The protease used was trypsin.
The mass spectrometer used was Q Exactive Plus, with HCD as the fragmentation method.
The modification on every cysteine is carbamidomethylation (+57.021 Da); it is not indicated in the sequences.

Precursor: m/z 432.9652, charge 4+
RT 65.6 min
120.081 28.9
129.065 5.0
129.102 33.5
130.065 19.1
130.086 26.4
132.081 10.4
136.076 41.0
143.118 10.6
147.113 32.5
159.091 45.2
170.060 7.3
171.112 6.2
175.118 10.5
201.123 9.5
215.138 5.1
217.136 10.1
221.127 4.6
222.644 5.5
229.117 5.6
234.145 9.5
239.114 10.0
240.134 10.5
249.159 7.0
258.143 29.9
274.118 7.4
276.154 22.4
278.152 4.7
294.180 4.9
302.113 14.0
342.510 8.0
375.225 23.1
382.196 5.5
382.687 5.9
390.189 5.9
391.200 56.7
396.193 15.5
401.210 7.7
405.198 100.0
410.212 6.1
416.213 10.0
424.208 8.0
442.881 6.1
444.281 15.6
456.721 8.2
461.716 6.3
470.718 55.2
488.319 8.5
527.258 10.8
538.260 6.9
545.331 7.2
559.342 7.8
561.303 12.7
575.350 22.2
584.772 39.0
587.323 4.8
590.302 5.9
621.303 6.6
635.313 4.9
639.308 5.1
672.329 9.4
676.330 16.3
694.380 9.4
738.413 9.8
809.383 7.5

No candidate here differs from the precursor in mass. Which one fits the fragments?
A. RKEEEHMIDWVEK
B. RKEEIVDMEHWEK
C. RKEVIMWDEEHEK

Chosen: A (RKEEEHMIDWVEK). The b and y ions that match come to 13 for A, 3 for B and 2 for C.

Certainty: 99%
Peak identities:
mz,ion
129.10,y1-18
130.09,y1-17
147.11,y1
159.09,imm. W
201.12,ID-28 internal
229.12,ID internal
258.14,y2-18
274.12,DW-28 internal
276.15,y2
302.11,DW internal
375.23,y3
390.19,b9^3
396.19,y9^3
405.20,b6^2
461.72,b7-18^2
470.72,b7^2
527.26,b8^2
561.30,y4
584.77,b9^2
672.33,b5
676.33,y5
809.38,b6